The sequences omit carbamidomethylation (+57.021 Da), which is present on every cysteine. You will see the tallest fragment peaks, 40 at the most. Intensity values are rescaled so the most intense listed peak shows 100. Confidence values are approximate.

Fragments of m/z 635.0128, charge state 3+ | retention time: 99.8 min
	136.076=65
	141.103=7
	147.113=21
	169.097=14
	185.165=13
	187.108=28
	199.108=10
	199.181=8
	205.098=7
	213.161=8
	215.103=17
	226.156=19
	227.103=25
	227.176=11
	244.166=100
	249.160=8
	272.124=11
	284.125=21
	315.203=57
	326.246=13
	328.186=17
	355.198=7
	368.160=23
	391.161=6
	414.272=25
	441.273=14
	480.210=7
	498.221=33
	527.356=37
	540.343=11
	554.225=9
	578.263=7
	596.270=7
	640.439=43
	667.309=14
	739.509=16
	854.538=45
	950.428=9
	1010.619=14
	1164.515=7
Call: FGYIDAPEGVDVILVAPK
P(correct): 99%
Modified residues: none
Mass error: +1.4 ppm
Share of listed intensity explained: 94%
Backbone bonds with an ion: 14 of 17
Order not shown by the fragments: F1-G2, I4-D5, P7-E8
Fragment ions: y2 at 244.17, imm Y at 136.08, y3 at 315.20, y8 at 854.54, y6 at 640.44, y5 at 527.36, int. PEGVD at 498.22, int. VD-CO at 187.11, y4 at 414.27, int. PE at 227.10, b3 at 368.16, y1 at 147.11, int. DAP at 284.13, y2-H2O at 226.16, int. VD at 215.10, int. DVI at 328.19, y7 at 739.51, y10 at 1010.62, b6 at 667.31, int. DVIL at 441.27, int. AP at 169.10, int. VIL at 326.25, int. VI-CO at 185.17, int. IL at 227.18, int. GVD at 272.12, int. PE-CO at 199.11, b9 at 950.43, int. IL-CO at 199.18, int. VI at 213.16, b11 at 1164.52, b5 at 596.27, int. AP-CO at 141.10, b2 at 205.10, b5-H2O at 578.26

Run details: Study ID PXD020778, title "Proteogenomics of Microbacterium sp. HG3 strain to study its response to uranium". Sample origin: Microbacterium sp. The sample: strain: HG3. Digestion: trypsin. Instrument = Q Exactive HF.